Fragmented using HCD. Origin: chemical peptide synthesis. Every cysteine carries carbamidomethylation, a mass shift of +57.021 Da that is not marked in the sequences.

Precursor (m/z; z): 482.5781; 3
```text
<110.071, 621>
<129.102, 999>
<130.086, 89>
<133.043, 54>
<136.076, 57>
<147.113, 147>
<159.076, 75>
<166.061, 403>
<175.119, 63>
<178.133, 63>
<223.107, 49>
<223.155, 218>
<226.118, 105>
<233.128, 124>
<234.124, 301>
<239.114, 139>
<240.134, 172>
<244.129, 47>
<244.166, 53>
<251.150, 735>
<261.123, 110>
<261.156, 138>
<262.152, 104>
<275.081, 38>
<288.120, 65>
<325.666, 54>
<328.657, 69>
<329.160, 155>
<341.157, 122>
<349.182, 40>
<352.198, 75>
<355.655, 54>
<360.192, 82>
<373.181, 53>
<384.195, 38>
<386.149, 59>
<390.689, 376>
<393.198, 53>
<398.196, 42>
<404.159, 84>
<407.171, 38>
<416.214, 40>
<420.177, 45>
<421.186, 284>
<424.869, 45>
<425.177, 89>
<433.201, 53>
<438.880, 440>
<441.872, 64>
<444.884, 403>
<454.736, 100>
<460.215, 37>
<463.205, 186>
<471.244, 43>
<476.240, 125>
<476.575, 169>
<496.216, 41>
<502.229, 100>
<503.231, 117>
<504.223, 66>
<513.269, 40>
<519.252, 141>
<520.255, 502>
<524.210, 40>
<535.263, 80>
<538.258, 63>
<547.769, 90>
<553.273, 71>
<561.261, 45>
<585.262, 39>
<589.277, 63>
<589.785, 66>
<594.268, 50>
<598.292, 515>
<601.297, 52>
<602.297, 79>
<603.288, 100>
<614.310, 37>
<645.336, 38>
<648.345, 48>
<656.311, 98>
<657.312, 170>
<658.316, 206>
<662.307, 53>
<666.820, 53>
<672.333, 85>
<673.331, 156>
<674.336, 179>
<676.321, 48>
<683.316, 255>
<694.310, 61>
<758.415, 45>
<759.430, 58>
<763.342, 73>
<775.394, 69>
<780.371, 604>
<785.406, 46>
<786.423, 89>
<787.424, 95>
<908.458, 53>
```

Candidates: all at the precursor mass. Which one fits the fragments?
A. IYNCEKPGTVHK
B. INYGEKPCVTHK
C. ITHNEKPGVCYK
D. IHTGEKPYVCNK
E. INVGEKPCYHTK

IHTGEKPYVCNK, choice D. Count the b and y ions that match: 2 for A, 2 for B, 4 for C, 17 for D and 3 for E.

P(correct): 0.99
Labelled peaks: 147.113 y1, 261.156 y2, 421.186 y3, 520.255 y4, 683.316 y5, 780.371 y6, 390.689 y6^2, 908.458 y7, 454.736 y7^2, 519.252 y8^2, 547.769 y9^2, 598.292 y10^2, 666.820 y11^2, 444.884 y11^3, 251.150 b2, 352.198 b3, 538.258 b5, 513.269 b9^2, 129.102 y1-18, 130.086 y1-17, 244.129 y2-17, 404.159 y3-17, 503.231 y4-17, 763.342 y6-17, 648.345 b6-18, 223.155 a2, 476.575 prec-18^3, 159.076 internal TG, 233.128 internal PY-28, 239.114 internal HT, 261.123 internal PY, 275.081 internal CN, 288.120 internal TGE, 360.192 internal PYV, 416.214 internal TGEK, 425.177 internal HTGE, 110.071 H immonium, 133.043 C(cam) immonium, 136.076 Y immonium